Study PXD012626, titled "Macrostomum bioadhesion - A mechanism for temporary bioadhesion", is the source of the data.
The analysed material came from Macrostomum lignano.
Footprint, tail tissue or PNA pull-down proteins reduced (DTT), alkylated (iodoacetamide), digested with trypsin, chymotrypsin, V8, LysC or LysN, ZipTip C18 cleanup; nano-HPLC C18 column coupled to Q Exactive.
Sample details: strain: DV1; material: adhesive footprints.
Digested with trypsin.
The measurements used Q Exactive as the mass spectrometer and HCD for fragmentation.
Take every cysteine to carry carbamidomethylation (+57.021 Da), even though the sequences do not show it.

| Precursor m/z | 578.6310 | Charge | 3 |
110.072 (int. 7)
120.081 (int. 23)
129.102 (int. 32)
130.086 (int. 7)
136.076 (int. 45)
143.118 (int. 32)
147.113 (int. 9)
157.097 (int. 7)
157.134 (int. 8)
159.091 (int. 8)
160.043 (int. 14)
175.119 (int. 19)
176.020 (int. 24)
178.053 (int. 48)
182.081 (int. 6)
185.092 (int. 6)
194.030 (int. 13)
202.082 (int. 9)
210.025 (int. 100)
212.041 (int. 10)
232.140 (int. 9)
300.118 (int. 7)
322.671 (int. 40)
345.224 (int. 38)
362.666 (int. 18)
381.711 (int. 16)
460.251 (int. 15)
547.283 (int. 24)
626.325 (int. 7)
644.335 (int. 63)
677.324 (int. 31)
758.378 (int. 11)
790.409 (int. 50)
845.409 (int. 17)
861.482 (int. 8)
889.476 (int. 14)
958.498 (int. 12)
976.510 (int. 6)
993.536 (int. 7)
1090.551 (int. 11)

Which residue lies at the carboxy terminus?
Arginine (R)

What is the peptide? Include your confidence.
YLRDELVSNPSDIGR 99%

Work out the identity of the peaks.
y6: 644.335
b6: 790.409
immonium Y: 136.076
y6^2: 322.671
y3: 345.224
b5: 677.324
y5: 547.283
y1: 175.119
y8: 845.409
y4: 460.251
b7: 889.476
b8-18: 958.498
y7: 758.378
b9: 1090.551
y2: 232.140
int SN: 202.082
a7: 861.482
int PSD: 300.118
y6-18: 626.325
int PS-28: 157.097
b8: 976.510
int PS: 185.092